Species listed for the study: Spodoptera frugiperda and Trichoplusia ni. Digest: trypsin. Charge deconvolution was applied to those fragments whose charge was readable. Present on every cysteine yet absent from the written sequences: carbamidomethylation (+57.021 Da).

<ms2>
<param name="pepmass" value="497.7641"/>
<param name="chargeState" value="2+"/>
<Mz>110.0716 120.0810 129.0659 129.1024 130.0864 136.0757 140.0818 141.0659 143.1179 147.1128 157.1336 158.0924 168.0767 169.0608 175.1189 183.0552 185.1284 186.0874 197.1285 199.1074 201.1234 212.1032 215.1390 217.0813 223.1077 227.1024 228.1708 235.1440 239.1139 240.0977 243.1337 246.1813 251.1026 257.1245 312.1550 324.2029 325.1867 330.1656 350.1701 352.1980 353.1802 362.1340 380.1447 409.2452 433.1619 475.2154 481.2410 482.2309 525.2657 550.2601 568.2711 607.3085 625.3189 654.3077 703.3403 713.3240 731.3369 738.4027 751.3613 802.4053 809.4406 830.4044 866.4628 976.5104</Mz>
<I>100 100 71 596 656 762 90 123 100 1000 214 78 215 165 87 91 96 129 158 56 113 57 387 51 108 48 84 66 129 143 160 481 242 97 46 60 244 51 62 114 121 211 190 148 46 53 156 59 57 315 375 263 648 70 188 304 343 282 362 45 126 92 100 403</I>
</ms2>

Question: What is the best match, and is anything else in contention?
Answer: QGALESYVK
Probability: 99%

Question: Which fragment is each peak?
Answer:
- 129.0659: internal GA
- 129.1024: y1-H2O
- 130.0864: y1-NH3
- 136.0757: imm(Y)
- 147.1128: y1
- 157.1336: internal AL-CO
- 158.0924: a2
- 168.0767: b2-H2O
- 169.0608: b2-NH3
- 185.1284: internal AL
- 186.0874: b2
- 215.1390: internal LE-CO
- 217.0813: internal ES
- 223.1077: internal SY-CO
- 228.1708: y2-H2O
- 239.1139: b3-H2O
- 240.0977: b3-NH3
- 243.1337: internal LE
- 246.1813: y2
- 251.1026: internal SY
- 257.1245: b3
- 312.1550: internal LES-H2O
- 330.1656: internal LES
- 350.1701: internal SYV
- 352.1980: b4-H2O
- 353.1802: b4-NH3
- 362.1340: internal ESY-H2O
- 380.1447: internal ESY
- 409.2452: y3
- 481.2410: b5-H2O
- 568.2711: b6-H2O
- 607.3085: y5-H2O
- 625.3189: y5
- 731.3369: b7-H2O
- 738.4027: y6
- 809.4406: y7
- 830.4044: b8-H2O
- 866.4628: y8